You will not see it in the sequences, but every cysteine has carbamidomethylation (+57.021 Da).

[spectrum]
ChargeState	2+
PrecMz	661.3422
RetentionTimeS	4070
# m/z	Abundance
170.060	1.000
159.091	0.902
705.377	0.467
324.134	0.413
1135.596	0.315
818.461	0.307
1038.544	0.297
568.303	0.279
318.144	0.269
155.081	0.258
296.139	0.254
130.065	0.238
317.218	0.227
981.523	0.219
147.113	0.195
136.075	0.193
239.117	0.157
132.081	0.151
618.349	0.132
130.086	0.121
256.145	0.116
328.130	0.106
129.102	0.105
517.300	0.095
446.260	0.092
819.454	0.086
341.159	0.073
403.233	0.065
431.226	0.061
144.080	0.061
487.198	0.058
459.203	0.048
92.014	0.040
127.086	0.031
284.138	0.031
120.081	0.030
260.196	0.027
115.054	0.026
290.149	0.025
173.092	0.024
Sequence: WPGYLSTAEGIK (confidence 99%)
Error: -1.2 ppm
Matched intensity: 64%
Cleavages seen: 11 of 11
Species: Phaeocystis antarctica
Neutral mass: 1320.670 Da
Order not fixed by the main ion series: none
Identified fragments: 147.11 -> y1, 260.20 -> y2, 317.22 -> y3, 446.26 -> y4, 517.30 -> y5, 618.35 -> y6, 705.38 -> y7, 818.46 -> y8, 981.52 -> y9, 1038.54 -> y10, 1135.60 -> y11, 568.30 -> y11^2+, 284.14 -> b2, 341.16 -> b3, 129.10 -> y1-18, 130.09 -> y1-17, 256.15 -> a2, 127.09 -> int. PG-28, 155.08 -> int. PG, 173.09 -> int. TA, 318.14 -> int. PGY, 431.23 -> int. PGYL, 136.08 -> imm(Y), 159.09 -> imm(W)

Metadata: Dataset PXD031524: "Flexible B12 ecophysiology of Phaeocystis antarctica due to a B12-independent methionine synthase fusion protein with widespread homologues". The sample is from Phaeocystis antarctica. Proteolytic enzyme: trypsin. The mass spectrometer was Q Exactive.